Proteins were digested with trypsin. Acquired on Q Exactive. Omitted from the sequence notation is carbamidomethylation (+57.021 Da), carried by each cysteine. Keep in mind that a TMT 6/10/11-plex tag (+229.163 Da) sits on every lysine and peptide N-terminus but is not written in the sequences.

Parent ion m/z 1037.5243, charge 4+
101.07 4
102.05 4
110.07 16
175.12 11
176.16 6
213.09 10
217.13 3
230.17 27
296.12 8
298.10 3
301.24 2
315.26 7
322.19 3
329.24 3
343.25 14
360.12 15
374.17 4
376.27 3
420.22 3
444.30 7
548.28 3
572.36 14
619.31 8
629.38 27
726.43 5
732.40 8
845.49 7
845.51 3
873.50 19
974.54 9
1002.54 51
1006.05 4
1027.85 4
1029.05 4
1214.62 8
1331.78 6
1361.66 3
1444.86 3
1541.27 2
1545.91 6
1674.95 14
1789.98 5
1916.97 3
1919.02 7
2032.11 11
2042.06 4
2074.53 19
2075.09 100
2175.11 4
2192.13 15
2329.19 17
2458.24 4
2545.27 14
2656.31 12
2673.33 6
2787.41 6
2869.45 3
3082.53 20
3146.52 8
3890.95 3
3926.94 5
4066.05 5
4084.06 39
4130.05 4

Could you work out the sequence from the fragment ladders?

The 4+ precursor ion, m/z 1037.5243, has neutral mass 4146.068 Da.

y ions read from the C-terminal end; the starting point is water plus a proton (19.018):
y1 175.12: +156.10 = R
y? 420.22: +245.10 = a mass that would fit M + N
y? 548.28: +128.06 = Q
y? 619.31: +71.03 = A
y? 732.40: +113.09 = L/I
y? 1331.78: +599.38 = an open gap
y? 1444.86: +113.08 = L/I
y? 1545.91: +101.05 = T
y? 1674.95: +129.04 = E
y? 1789.98: +115.03 = D
y? 1919.02: +129.04 = E
y? 2032.11: +113.09 = L/I
y? 2192.13: +160.02 = C(+57.02)
y? 2329.19: +137.06 = H
y? 2458.24: +129.05 = E
y? 2545.27: +87.03 = S
y? 2673.33: +128.06 = Q
Subtracting the last y ion from MH+: 1473.75 = an open gap

The b ions, taken from the N-terminus, build up from a proton (1.007):
b1 343.25: +342.24 = L/I with the terminal +229.16
b2 444.30: +101.05 = T
b3 572.36: +128.06 = Q
b4 629.38: +57.02 = G
b5 726.43: +97.05 = P
b6 873.50: +147.07 = F
b7 1002.54: +129.04 = E
b9 1214.62: +212.08 = a mass that would fit D + P
b10 1361.66: +147.04 = M(+15.99)

Joining the ladders at b 1361.66 and y 2673.33: 113.09 = L/I

These steps get as far as LTQGPFE<gap 212.08>M[Oxidation]LQSEHCLEDETL<gap 599.38>LAQ<gap 245.10>R, leaving the gaps open. L is written for L/I.

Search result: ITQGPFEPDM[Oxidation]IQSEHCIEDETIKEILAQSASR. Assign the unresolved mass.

212.08 = PD (calculated 212.080)
599.38 = K[TMT6plex]EI (calculated 599.385)
245.10 = SAS (calculated 245.101)
Its calculated mass is 4146.066 Da, and the precursor gives 4146.068.

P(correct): 99%
Labelled peaks: 175.12 = y1; 420.22 = y4; 548.28 = y5; 619.31 = y6; 732.40 = y7; 1331.78 = y10; 1444.86 = y11; 1545.91 = y12; 1674.95 = y13; 1789.98 = y14; 1919.02 = y15; 2032.11 = y16; 2192.13 = y17; 2329.19 = y18; 2458.24 = y19; 2545.27 = y20; 2673.33 = y21; 343.25 = b1; 444.30 = b2; 572.36 = b3; 629.38 = b4; 726.43 = b5; 873.50 = b6; 1002.54 = b7; 1214.62 = b9; 1361.66 = b10; 2175.11 = y17-NH3; 2656.31 = y21-NH3; 2869.45 = y23-CH4SO; 315.26 = a1; 845.51 = a6; 213.09 = int(PD); 298.10 = int(HC); 360.12 = int(PDM[Oxidation]); 374.17 = int(PFE); 101.07 = Imm-Q; 102.05 = Imm-E; 110.07 = Imm-H; 230.17 = intact tag